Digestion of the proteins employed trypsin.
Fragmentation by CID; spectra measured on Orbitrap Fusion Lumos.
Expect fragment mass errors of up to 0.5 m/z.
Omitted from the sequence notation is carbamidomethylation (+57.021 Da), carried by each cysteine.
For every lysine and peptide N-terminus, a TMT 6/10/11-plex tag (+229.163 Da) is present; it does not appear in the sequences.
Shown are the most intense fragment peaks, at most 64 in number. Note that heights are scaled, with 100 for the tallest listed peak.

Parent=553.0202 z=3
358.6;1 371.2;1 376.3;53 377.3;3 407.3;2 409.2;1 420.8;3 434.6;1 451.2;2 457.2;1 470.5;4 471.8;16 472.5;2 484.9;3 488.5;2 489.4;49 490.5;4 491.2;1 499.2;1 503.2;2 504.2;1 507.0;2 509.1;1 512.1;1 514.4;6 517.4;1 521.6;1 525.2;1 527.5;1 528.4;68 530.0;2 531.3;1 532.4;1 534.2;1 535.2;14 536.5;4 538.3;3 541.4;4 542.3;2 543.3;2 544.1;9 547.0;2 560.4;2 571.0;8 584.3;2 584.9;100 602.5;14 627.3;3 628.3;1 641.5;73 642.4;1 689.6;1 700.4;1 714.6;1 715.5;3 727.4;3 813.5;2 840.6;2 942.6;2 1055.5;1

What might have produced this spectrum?
HIGYLELLLK (prob. 0.98)

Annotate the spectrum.
y1 at 376.3, y1 13C at 377.3, b5++ at 407.3, y6-H2O++ at 470.5, b6++ at 471.8, y2 at 489.4, y2 13C at 490.5, b7++ at 528.4, b8++ at 584.9, y3 at 602.5, b9++ at 641.5, y4 at 715.5

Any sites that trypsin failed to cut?
None.

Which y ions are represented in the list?
y1, y2, y3 and y4.